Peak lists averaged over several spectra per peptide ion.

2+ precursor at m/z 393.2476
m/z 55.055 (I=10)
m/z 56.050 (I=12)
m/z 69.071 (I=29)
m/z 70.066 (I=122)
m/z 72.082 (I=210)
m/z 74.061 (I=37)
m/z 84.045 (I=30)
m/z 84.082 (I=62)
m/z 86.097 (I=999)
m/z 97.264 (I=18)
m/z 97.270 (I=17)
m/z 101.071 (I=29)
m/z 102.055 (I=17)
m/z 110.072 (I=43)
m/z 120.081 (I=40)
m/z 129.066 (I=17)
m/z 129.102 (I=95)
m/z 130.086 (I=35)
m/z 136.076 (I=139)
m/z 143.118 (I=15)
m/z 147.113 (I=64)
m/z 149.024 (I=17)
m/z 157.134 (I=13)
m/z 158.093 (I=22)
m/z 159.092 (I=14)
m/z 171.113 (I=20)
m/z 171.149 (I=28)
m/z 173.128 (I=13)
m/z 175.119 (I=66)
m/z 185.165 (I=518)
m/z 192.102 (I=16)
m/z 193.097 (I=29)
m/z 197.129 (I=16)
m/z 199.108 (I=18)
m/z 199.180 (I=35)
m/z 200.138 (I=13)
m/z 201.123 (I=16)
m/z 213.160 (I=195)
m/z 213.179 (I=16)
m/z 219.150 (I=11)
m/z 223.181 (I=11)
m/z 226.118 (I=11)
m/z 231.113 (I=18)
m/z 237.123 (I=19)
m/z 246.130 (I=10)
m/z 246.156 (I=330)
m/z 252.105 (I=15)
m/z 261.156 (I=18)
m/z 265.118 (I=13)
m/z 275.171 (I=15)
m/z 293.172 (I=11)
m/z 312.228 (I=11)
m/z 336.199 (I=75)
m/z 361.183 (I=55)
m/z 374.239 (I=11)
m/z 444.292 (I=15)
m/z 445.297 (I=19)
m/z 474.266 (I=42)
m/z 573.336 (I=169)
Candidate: IVVIDAR
How sure: almost certain
PTMs: none
Formula: C35H64N10O10
Matched intensity: 66%
Bond coverage: 5 of 6
Species: Escherichia coli
Annotated peaks:
m/z 55.055 (I=10) unassigned
m/z 56.050 (I=12) unassigned
m/z 69.071 (I=29) unassigned
m/z 70.066 (I=122) unassigned
m/z 72.082 (I=210) imm(V)
m/z 74.061 (I=37) unassigned
m/z 84.045 (I=30) unassigned
m/z 84.082 (I=62) unassigned
m/z 86.097 (I=999) imm(L/I)
m/z 97.264 (I=18) unassigned
m/z 97.270 (I=17) unassigned
m/z 101.071 (I=29) unassigned
m/z 102.055 (I=17) unassigned
m/z 110.072 (I=43) unassigned
m/z 120.081 (I=40) unassigned
m/z 129.066 (I=17) unassigned
m/z 129.102 (I=95) unassigned
m/z 130.086 (I=35) unassigned
m/z 136.076 (I=139) unassigned
m/z 143.118 (I=15) unassigned
m/z 147.113 (I=64) unassigned
m/z 149.024 (I=17) unassigned
m/z 157.134 (I=13) unassigned
m/z 158.093 (I=22) y1-NH3
m/z 159.092 (I=14) unassigned
m/z 171.113 (I=20) unassigned
m/z 171.149 (I=28) unassigned
m/z 173.128 (I=13) unassigned
m/z 175.119 (I=66) y1
m/z 185.165 (I=518) a2
m/z 192.102 (I=16) unassigned
m/z 193.097 (I=29) unassigned
m/z 197.129 (I=16) unassigned
m/z 199.108 (I=18) unassigned
m/z 199.180 (I=35) unassigned
m/z 200.138 (I=13) unassigned
m/z 201.123 (I=16) unassigned
m/z 213.160 (I=195) b2
m/z 213.179 (I=16) unassigned
m/z 219.150 (I=11) unassigned
m/z 223.181 (I=11) unassigned
m/z 226.118 (I=11) unassigned
m/z 231.113 (I=18) unassigned
m/z 237.123 (I=19) unassigned
m/z 246.130 (I=10) unassigned
m/z 246.156 (I=330) y2
m/z 252.105 (I=15) unassigned
m/z 261.156 (I=18) unassigned
m/z 265.118 (I=13) unassigned
m/z 275.171 (I=15) unassigned
m/z 293.172 (I=11) unassigned
m/z 312.228 (I=11) b3
m/z 336.199 (I=75) unassigned
m/z 361.183 (I=55) y3
m/z 374.239 (I=11) unassigned
m/z 444.292 (I=15) unassigned
m/z 445.297 (I=19) unassigned
m/z 474.266 (I=42) y4
m/z 573.336 (I=169) y5

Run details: The sample was prepared from Escherichia coli. Fragmentation: HCD.